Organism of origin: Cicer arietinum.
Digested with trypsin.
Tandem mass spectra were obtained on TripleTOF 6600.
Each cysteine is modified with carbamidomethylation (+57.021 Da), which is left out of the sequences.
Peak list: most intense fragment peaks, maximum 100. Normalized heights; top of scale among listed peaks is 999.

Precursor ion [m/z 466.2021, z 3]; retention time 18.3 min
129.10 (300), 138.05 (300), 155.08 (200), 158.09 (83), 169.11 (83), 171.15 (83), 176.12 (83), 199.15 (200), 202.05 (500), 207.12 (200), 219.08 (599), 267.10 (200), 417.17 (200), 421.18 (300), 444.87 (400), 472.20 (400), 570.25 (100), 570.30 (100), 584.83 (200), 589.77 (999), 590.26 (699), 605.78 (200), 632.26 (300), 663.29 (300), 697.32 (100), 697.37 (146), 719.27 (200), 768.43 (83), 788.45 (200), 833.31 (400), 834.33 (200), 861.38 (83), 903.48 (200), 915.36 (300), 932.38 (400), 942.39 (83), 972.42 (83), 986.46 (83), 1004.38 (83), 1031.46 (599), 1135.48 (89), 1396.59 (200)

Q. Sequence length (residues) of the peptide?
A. Peptide length = 11 residues.

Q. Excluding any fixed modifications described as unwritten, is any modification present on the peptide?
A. Yes, the peptide is modified: oxidation on M2.

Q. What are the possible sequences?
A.
* AM(ox)FVVNSCHCR - 0.99

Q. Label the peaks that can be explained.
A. 155.08: b2-CH4SO, 417.17: y6 2+, 444.87: p-CH4SO 3+, 472.20: y3, 589.77: y9 2+, 663.29: y10 2+, 719.27: y5, 833.31: y6, 915.36: y7-NH3, 932.38: y7, 1031.46: y8, 1396.59: p

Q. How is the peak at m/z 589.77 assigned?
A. m/z 589.77 is y9 2+: the last 9 residues (FVVNSCHCR), charge 2+.

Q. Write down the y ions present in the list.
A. y3, y5, y6, y7, y8, y9 and y10.

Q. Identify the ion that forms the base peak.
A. m/z 589.77 is assigned as y9 2+, that is, the last 9 residues (FVVNSCHCR), charge 2+.